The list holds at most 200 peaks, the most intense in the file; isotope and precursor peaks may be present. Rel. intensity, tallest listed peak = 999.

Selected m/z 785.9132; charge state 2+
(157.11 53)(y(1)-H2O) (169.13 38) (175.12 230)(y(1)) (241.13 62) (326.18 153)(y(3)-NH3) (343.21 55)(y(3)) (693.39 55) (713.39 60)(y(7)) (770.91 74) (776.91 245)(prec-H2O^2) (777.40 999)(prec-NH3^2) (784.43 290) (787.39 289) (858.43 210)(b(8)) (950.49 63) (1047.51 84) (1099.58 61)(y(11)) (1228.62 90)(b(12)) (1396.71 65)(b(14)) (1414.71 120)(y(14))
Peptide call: REVSSVEAPSVSPAR 0.90
PTMs: none; Molecular formula: C65H111N21O24; Mass error: +0.5 ppm; Matched intensity: 71%; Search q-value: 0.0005; Protein match: Low-density lipoprotein receptor-related protein 12 (Lrp12, Q8BUJ9); Species: Mus musculus

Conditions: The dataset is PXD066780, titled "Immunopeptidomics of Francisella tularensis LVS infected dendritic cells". No enzymatic digestion preceded the measurement of these peptides. Instrument | Q Exactive.